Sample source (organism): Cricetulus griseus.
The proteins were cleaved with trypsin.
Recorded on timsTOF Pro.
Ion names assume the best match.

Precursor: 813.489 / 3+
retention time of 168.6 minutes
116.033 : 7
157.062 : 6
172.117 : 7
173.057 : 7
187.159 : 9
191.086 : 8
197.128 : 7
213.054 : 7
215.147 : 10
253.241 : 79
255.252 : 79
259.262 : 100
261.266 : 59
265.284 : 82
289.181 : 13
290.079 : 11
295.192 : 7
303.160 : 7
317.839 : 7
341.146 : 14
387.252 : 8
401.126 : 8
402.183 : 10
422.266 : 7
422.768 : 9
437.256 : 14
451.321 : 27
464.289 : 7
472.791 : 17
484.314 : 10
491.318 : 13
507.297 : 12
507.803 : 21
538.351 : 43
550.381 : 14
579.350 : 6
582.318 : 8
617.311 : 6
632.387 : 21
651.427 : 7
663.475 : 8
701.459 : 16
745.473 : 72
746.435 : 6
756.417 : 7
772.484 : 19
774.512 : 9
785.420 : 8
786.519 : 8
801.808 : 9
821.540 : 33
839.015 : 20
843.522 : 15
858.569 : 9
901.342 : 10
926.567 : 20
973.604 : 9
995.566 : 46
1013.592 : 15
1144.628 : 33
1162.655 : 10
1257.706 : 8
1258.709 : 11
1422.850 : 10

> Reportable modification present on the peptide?
Yes. On the peptide: a TMTpro tag on the N-terminus and a TMTpro tag on K18.

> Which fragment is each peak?
451.321 -> y1 +K[TMTpro] | 538.351 -> y2 +S | 651.427 -> y3 +I | 821.540 -> y5 +GL | 491.318 -> b2 +[TMTpro]-SV | 701.459 -> b4 +PL | 772.484 -> b5 +A | 843.522 -> b6 +A | 1162.655 -> b9 +TSM | 926.567 -> b7-18 | 1013.592 -> b8-18 | 1144.628 -> b9-18 | 1257.706 -> b10-18 | 1258.709 -> b10-18 iso1

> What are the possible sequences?
[TMTpro]-SVPLAATSMLITQGLISK[TMTpro]
Confidence: 99%